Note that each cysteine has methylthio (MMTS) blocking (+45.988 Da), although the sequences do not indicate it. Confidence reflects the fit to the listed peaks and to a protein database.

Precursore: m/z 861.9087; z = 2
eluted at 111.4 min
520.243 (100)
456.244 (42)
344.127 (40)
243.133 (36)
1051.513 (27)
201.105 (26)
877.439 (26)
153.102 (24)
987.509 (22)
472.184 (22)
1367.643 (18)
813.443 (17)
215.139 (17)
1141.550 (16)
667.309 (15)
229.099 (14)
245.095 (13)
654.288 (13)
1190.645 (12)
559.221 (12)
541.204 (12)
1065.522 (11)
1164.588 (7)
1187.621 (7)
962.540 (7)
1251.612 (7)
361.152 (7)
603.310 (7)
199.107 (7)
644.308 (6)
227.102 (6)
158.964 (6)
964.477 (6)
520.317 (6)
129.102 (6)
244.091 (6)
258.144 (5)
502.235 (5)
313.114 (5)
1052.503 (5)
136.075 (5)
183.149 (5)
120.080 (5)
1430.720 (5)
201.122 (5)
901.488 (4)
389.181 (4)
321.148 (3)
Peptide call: PMDQSISSPLFPM[Oxidation]EK (confident, 99%)
Mods: oxidation on M13 | Calculated monoisotopic mass: 1721.8004 Da | Error: +1.4 ppm | Share of listed intensity explained: 69% | Bond coverage: 9 of 14 | Taxon: Saccharomyces cerevisiae
Peak annotations:
| m/z | ion |
|---|---|
| 520.243 | y4 |
| 456.244 | y4-CH4SO |
| 344.127 | b3 |
| 1051.513 | y9 |
| 201.105 | a2 |
| 877.439 | y7 |
| 987.509 | y9-CH4SO |
| 472.184 | b4 |
| 813.443 | y7-CH4SO |
| 667.309 | y5 |
| 229.099 | b2 |
| 245.095 | internal PM[Oxidation] |
| 654.288 | b6-H2O |
| 559.221 | b5 |
| 541.204 | b5-H2O |
| 1164.588 | y10 |
| 1187.621 | y11-CH4SO |
| 1251.612 | y11 |
| 603.310 | y5-CH4SO |
| 964.477 | y8 |
| 129.102 | y1-H2O |
| 244.091 | internal DQ |
| 258.144 | y2-H2O |
| 502.235 | y4-H2O |
| 120.080 | Imm-F |
| 1430.720 | y13-CH4SO |
| 201.122 | internal SI |

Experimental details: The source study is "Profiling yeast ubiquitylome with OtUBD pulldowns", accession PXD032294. Sampled organism(s): Saccharomyces cerevisiae. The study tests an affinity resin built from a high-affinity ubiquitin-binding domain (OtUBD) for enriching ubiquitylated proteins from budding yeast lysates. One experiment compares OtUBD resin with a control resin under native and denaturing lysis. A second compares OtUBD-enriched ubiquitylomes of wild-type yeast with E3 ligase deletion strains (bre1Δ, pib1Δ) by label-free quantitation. The sample: material: whole cell lysate, affinity pulldown eluate; medium: YPD; time: mid-exponential phase. The proteins were cleaved with trypsin. Mass spectrometer: Q Exactive.